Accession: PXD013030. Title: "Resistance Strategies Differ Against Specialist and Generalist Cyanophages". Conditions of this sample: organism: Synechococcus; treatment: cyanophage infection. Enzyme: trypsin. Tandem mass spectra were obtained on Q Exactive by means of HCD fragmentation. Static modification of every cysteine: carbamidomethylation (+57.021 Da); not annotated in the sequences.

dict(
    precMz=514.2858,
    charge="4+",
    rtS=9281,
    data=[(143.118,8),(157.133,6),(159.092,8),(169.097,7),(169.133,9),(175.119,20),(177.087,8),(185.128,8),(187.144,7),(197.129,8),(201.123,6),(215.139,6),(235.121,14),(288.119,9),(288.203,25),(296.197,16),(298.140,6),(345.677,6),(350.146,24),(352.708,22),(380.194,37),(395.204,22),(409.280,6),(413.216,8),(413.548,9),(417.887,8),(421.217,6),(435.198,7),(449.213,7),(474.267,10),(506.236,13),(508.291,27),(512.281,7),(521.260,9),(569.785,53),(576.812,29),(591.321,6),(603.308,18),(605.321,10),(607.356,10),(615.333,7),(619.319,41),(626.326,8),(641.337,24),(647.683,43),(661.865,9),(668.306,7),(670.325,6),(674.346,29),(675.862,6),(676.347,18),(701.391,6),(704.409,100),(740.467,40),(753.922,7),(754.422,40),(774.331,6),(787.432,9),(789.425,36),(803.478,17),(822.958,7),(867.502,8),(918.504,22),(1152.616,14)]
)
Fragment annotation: 157.133 (int. AI-CO) | 169.097 (int. PA) | 169.133 (int. VP-CO) | 175.119 (y1) | 185.128 (int. AI) | 197.129 (int. VP) | 235.121 (int. PH) | 296.197 (int. VPV) | 298.140 (int. PAE) | 350.146 (int. PHD) | 352.708 (y6²⁺) | 395.204 (y3) | 409.280 (int. VPVL) | 417.887 (b12³⁺) | 435.198 (int. PAEH) | 449.213 (int. PHDV) | 506.236 (int. PAEHA) | 508.291 (y4) | 576.812 (y10²⁺) | 591.321 (a6) | 607.356 (y5) | 615.333 (y17³⁺) | 619.319 (b6) | 626.326 (b12²⁺) | 647.683 (y18³⁺) | 661.865 (y12²⁺) | 675.862 (b13²⁺) | 704.409 (y6) | 753.922 (y14²⁺) | 789.425 (b8) | 803.478 (y7) | 918.504 (y8) | 1152.616 (y10)
Proposed peptides:
* IPAEHAIGIPHDVPVLGYR [0.99]
PTMs: none
Formula: C95H148N26O25
Error: +1.6 ppm
Share of listed intensity explained: 56%
Bonds covered: 14 of 18
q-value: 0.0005
Measured neutral mass: 2053.114 Da
Peptide ends: one end was not made by the enzyme